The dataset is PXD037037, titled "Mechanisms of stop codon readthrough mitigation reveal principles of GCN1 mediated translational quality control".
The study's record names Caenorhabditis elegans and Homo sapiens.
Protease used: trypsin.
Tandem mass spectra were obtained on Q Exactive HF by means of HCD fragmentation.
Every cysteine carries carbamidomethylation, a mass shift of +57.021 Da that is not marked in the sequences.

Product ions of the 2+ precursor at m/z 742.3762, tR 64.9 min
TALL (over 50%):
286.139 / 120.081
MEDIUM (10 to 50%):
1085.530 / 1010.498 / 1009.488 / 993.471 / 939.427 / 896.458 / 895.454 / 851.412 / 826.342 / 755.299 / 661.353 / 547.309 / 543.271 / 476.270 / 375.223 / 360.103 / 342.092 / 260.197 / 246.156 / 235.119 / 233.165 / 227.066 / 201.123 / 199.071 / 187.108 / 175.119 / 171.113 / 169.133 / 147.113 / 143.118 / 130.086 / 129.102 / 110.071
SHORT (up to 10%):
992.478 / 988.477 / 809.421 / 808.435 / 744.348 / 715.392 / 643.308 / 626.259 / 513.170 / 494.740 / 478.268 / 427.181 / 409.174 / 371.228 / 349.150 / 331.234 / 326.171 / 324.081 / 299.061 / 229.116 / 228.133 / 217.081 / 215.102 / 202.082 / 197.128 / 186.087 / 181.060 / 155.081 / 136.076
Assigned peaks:
147.113,y1 +K
260.197,y2 +L
331.234,y3 +A
851.412,y7
988.477,y8 +H
494.740,y8^2
1085.530,y9 +P
543.271,y9^2
171.113,b2 +AV
286.139,b3 +D
129.102,y1-18
130.086,y1-17
478.268,b5-18
143.118,a2
326.171,int(DIP)
626.259,int(PHM[Dioxidation]DI)
755.299,int(PHM[Dioxidation]DIE)
110.071,Imm-H
First choice: AVDIPHM[Dioxidation]DIEALK
Match confidence: good
Elemental formula: C64H106N16O22S | Bonds covered: 8 of 12 | From protein: Large ribosomal subunit protein uL1 (RPL10A, P62906) | Observed mass: 1482.738 Da | Order not shown by the fragments: A1-V2, M7-E10